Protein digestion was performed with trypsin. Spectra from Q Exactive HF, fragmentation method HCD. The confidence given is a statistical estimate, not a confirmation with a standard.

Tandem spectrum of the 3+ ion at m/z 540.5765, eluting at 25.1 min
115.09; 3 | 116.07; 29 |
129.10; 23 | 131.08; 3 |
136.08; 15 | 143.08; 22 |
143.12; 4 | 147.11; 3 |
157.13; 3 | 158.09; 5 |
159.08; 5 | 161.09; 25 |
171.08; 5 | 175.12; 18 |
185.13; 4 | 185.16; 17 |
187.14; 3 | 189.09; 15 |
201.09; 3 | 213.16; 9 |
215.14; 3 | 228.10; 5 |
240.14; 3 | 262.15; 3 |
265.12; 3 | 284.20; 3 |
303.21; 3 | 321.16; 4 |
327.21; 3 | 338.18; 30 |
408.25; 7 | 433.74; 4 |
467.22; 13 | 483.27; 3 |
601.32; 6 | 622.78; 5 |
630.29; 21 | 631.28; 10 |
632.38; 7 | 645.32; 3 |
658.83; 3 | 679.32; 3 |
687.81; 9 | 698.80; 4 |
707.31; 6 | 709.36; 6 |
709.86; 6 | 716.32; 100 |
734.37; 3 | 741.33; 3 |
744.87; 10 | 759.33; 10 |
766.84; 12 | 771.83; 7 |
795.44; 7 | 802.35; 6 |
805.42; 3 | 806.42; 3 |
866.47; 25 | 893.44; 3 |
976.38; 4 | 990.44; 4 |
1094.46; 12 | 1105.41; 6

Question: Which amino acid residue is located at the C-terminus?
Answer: Arginine, symbol R.

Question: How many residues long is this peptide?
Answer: It contains 13 residues.

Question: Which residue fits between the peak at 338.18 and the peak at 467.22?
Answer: Observed difference: 129.04. Matching residue: glutamate (E). Residue mass: 129.04.

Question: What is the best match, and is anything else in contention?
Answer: STGLREGC(+57.02)EYEYR
Probability correct: 99%
Could also be: n/a

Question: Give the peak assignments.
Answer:
* 175.12 = y1
* 338.18 = y2
* 467.22 = y3
* 630.29 = y4
* 759.33 = y5
* 976.38 = y7
* 687.81 = y10^2+
* 716.32 = y11^2+
* 766.84 = y12^2+
* 189.09 = b2
* 158.09 = y1-17
* 321.16 = y2-17
* 741.33 = y5-18
* 707.31 = y11-18^2+
* 171.08 = b2-18
* 228.10 = b3-18
* 161.09 = a2
* 131.08 = int TG-28
* 159.08 = int TG
* 136.08 = imm Y

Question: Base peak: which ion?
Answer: The signal at m/z 716.32 corresponds to y11^2+, namely the last 11 residues (GLREGCEYEYR), charge 2+.

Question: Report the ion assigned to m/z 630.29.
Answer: The peak at m/z 630.29 belongs to y4, i.e. the last 4 residues (YEYR), charge 1+.

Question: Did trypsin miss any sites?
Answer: 1 skipped, after R5.

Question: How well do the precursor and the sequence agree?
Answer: The theoretical value, m/z 540.5755, yields a relative error of +1.9 ppm.